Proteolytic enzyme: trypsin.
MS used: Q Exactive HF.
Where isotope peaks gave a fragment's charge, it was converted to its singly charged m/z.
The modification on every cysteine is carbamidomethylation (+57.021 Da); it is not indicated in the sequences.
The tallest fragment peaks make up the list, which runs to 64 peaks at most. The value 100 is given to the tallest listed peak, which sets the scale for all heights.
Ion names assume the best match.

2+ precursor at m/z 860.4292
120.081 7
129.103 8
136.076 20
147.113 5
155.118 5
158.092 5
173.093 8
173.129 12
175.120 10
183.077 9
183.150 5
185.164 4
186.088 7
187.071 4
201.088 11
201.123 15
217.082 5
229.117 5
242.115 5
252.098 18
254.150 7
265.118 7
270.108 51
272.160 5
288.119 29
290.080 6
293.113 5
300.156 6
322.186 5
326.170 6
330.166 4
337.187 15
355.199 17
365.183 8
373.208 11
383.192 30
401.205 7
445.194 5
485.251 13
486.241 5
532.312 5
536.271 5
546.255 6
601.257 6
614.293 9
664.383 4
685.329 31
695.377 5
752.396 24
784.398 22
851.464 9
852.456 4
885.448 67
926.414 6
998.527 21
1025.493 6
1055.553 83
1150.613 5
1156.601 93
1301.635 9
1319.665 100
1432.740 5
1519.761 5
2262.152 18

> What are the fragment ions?
175.12 y1; 322.19 y2; 485.25 y3; 614.29 y4; 685.33 y5; 784.40 y6; 885.45 y7; 998.53 y8; 1055.55 y9; 1156.60 y10; 1319.67 y11; 1432.74 y12; 201.09 b2; 288.12 b3; 401.21 b4; 158.09 y1-17; 183.08 b2-18; 270.11 b3-18; 383.19 b4-18; 546.26 b5-18; 173.09 a2; 373.21 a4; 173.13 internal SI-28; 201.12 internal SI; 254.15 internal ASI-18; 265.12 internal YT; 272.16 internal ASI; 293.11 internal EY; 300.16 internal VAE; 120.08 imm. F; 136.08 imm. Y

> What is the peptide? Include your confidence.
1) EASIYTGITVAEYFR [99%]

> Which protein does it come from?
V-type proton ATPase catalytic subunit A (BJF96_g1364, A0AA44WRD0), residues 498 to 512; it is shared, with other genes numbering 1.

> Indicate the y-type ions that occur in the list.
y1, y2, y3, y4, y5, y6, y7, y8, y9, y10, y11 and y12.